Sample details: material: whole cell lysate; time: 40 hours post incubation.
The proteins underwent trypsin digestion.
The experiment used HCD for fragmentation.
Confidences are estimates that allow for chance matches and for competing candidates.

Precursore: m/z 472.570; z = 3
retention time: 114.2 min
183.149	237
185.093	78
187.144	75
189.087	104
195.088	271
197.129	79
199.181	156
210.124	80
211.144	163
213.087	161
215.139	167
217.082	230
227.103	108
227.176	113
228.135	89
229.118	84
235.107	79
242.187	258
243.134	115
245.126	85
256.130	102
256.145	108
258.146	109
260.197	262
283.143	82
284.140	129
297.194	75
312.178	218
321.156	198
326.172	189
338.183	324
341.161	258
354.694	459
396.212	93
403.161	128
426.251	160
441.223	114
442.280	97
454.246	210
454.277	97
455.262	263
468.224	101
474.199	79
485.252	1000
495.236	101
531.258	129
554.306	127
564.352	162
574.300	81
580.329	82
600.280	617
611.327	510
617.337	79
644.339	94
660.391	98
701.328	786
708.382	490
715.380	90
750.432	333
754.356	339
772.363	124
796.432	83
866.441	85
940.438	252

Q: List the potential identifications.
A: IKTDWATDFYR (99%)

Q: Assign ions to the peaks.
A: 242.187 b2 | 321.156 y2-17 | 338.183 y2 | 403.161 internal-TDW | 468.224 y3-17 | 474.199 internal-TDWA | 485.252 y3 | 531.258 internal-KTDW | 600.280 y4 | 644.339 b5 | 701.328 y5 | 715.380 b6 | 754.356 y6-18 | 772.363 y6 | 940.438 y7-18

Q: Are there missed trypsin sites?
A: Missed after K2; count 1.

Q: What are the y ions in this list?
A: y2, y3, y4, y5 and y6.

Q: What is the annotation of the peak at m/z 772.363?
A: The peak at m/z 772.363 is the ion y6, which here means the last 6 residues (ATDFYR), charge 1+.

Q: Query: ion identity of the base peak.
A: m/z 485.252 is assigned as y3, that is, the last 3 residues (FYR), charge 1+.